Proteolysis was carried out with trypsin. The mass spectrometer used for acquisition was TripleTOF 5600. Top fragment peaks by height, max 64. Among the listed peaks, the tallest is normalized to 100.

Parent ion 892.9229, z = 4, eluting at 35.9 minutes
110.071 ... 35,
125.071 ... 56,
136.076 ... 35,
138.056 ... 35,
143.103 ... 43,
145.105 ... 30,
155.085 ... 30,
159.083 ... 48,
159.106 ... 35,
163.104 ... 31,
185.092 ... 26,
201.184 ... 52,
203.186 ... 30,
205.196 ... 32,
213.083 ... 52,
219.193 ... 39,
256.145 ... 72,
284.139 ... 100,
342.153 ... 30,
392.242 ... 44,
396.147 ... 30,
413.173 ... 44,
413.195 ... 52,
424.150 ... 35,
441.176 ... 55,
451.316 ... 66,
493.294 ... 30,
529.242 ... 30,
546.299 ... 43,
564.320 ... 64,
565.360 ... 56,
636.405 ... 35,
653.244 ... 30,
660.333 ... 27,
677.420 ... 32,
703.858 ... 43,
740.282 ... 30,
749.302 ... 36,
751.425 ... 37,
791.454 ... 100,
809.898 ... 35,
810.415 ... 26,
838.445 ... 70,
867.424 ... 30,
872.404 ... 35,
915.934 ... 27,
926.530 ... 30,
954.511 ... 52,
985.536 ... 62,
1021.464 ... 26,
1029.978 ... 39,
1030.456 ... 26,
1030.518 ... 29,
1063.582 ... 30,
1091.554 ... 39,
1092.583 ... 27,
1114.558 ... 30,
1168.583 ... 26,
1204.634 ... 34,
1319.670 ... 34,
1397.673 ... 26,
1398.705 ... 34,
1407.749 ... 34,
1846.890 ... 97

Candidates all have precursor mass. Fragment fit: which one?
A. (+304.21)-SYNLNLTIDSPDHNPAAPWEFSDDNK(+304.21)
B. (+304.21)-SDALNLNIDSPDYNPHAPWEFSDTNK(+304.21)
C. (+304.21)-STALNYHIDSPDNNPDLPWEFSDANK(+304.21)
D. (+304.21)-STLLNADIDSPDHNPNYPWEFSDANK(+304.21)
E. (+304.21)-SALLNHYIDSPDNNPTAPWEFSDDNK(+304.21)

The answer is C. Count the b and y ions that match: 3 for A, 4 for B, 21 for C, 10 for D and 3 for E.

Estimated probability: 99%
Fragment matches: 451.316: y1, 565.360: y2, 636.405: y3, 751.425: y4, 838.445: y5, 985.536: y6, 1114.558: y7, 1397.673: y9, 872.404: y20+++, 392.242: b1, 493.294: b2, 564.320: b3, 677.420: b4, 791.454: b5, 954.511: b6, 1091.554: b7, 546.299: b7++, 1204.634: b8, 1319.670: b9, 660.333: b9++, 703.858: b10++, 809.898: b12++, 1846.890: b14, 1029.978: b16++, 1021.464: b16-NH3++, 1063.582: a7, 185.092: int(SP), 256.145: int(PW-CO), 284.139: int(PW), 653.244: int(PDNNPD), 110.071: Imm-H, 136.076: Imm-Y